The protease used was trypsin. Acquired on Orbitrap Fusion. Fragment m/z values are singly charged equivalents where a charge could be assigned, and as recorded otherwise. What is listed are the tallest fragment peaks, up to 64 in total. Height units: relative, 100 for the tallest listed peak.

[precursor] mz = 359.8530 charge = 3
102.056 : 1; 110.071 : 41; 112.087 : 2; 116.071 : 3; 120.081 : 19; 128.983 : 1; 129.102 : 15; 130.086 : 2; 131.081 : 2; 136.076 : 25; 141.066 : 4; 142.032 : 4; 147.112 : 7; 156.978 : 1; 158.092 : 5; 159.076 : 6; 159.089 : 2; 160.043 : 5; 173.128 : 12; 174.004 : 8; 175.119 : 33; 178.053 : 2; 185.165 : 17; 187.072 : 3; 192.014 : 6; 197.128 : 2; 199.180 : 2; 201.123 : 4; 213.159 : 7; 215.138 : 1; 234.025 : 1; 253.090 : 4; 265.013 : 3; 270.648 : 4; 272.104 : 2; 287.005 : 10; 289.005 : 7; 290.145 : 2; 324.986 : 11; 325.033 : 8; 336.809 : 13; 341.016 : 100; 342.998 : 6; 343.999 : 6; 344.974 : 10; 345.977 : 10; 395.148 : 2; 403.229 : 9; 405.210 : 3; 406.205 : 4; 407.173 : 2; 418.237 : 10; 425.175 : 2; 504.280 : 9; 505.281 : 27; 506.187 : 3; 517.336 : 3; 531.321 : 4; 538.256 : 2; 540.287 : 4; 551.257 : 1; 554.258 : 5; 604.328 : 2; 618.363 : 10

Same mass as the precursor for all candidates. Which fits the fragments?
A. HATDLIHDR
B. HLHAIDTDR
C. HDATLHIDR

C = HDATLHIDR.

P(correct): 0.99
Labelled peaks: 110.071 imm. H | 112.087 imm. R-NH3 | 158.092 y1-NH3 | 175.119 y1 | 253.090 b2 | 270.648 y4++ | 290.145 y2 | 403.229 y3 | 407.173 b4-H2O | 425.175 b4 | 538.256 b5 | 540.287 y4